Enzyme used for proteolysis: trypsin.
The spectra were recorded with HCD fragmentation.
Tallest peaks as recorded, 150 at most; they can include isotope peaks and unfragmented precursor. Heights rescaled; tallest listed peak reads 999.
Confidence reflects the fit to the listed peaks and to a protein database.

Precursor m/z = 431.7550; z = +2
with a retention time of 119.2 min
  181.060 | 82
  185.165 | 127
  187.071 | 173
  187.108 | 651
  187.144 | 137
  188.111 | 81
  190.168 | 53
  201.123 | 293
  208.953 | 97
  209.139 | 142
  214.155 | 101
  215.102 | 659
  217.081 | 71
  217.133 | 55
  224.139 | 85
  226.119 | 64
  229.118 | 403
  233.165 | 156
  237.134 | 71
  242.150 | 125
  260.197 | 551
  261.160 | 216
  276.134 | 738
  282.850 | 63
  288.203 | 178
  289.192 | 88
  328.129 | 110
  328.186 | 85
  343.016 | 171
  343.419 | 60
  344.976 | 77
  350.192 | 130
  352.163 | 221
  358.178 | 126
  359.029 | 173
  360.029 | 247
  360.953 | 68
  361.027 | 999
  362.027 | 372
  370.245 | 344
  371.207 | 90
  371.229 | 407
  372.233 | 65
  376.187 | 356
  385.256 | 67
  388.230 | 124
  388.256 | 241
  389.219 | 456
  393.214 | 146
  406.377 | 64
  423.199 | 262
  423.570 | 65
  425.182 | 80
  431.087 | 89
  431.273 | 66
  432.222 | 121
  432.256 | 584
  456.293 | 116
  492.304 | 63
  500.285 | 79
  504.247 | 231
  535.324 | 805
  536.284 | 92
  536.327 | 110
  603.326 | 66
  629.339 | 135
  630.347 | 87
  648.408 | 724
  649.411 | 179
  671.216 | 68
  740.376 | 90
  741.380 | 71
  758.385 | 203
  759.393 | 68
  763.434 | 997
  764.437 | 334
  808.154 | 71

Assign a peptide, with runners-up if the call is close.
VDLFQLK, 99%

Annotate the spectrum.
m/z 763.434: y6
m/z 535.324: y4
m/z 648.408: y5
m/z 215.102: b2
m/z 187.108: a2
m/z 260.197: y2
m/z 389.219: int(LFQ)
m/z 371.229: y3-NH3
m/z 376.187: int(DLF)
m/z 370.245: y3-H2O
m/z 764.437: y6 M+1
m/z 388.256: y3
m/z 504.247: int(DLFQ)
m/z 649.411: y5 M+1
m/z 536.327: y4 M+1
m/z 328.186: b3
m/z 188.111: a2 M+1
m/z 372.233: y3-NH3 M+1

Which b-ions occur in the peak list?
b2 and b3.

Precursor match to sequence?
Using the theoretical m/z of 431.7553, one obtains an error of -0.6 ppm.

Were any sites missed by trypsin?
No missed cleavages.